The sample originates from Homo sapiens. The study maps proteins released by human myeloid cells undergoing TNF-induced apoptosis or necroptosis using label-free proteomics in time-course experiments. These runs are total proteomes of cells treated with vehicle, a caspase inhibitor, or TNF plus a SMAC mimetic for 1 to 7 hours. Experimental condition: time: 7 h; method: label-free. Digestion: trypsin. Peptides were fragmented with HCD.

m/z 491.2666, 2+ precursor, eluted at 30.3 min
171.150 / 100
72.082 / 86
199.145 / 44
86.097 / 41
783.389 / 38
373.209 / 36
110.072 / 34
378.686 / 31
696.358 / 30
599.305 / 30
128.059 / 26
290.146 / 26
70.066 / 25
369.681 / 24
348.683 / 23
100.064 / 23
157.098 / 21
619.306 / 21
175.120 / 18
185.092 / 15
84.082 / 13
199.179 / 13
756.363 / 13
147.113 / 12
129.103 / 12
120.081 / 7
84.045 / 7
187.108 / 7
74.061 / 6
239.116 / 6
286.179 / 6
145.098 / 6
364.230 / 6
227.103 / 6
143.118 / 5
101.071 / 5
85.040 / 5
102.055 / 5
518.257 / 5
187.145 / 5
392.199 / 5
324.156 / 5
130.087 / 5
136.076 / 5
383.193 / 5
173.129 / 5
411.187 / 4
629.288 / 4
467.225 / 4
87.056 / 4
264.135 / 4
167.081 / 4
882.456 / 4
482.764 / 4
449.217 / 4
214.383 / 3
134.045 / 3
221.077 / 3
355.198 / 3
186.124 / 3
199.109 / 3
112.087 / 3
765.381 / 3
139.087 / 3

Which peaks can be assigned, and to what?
[(147.113, "y1 +K"), (373.209, "y3 +PE"), (599.305, "y5 +PE"), (696.358, "y6 +P"), (348.683, "y6²⁺"), (783.389, "y7 +S"), (392.199, "y7²⁺"), (882.456, "y8 +V"), (199.145, "b2 +VV"), (286.179, "b3 +S"), (129.103, "y1-H2O"), (130.087, "y1-NH3"), (355.198, "y3-H2O"), (765.381, "y7-H2O"), (383.193, "y7-H2O²⁺"), (171.150, "a2"), (157.098, "int. SP-CO"), (167.081, "int. SP-H2O"), (185.092, "int. SP"), (187.108, "int. VS"), (199.109, "int. PE-CO"), (227.103, "int. PE"), (324.156, "int. PPE"), (411.187, "int. SPPE"), (70.066, "immonium P"), (72.082, "immonium V"), (84.045, "immonium E-H2O"), (84.082, "immonium K-NH3"), (102.055, "immonium E")]

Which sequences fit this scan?
VVSPPEPEK
Match confidence: 0.99

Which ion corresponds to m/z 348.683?
m/z 348.683, ion y6²⁺, the last 6 residues (PPEPEK), charge 2+.

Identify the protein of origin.
Cell cycle and apoptosis regulator protein 2 (CCAR2, Q8N163), residues 567 to 575.

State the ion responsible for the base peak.
Identity of m/z 171.150: a2 - the first 2 residues (VV), charge 1+, minus CO.

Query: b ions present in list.
b2 and b3.